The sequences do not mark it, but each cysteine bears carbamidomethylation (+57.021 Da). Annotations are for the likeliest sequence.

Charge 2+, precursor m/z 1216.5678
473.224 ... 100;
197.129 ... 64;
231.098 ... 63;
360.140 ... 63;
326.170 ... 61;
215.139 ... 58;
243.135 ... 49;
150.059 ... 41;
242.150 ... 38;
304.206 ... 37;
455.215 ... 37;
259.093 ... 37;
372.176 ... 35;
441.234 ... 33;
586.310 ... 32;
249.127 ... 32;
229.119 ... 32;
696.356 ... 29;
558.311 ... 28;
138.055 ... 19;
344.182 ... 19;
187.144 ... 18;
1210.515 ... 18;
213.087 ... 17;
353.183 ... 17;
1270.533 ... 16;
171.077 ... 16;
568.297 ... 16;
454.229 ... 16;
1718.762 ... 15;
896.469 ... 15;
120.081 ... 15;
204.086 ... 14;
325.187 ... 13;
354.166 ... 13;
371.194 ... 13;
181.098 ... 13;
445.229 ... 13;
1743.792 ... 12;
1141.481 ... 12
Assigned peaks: 150.059 y1, 187.144 a2, 197.129 b2-H2O, 213.087 int. TE-H2O, 215.139 b2, 229.119 int. VE, 231.098 int. TE, 242.150 int. LQ, 243.135 int. EL, 249.127 y2, 259.093 int. EE, 326.170 b3-H2O, 344.182 b3, 353.183 int. ELQ-H2O, 354.166 int. EEL-H2O, 360.140 int. TEE, 371.194 int. ELQ, 372.176 int. EEL, 441.234 int. PTLE, 445.229 a4, 455.215 b4-H2O, 473.224 b4, 558.311 a5, 568.297 b5-H2O, 586.310 b5, 696.356 b6-H2O, 896.469 b8-H2O, 1718.762 y15, 1743.792 b15
Proposed peptide: LTEELQTVENGYHDNPTLEVM (90%)
Modified residues: none | Molecular formula: C104H162N26O39S | Error: -0.1 ppm | Share of listed intensity explained: 84% | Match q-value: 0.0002 | Species: Homo sapiens

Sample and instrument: Derived from Homo sapiens. Sample conditions: material: brain microvessels; extract: tryptic peptides (FASP). Enzymatic digestion was performed using trypsin. Mass spectrometer: Q Exactive HF. Fragmentation method: HCD.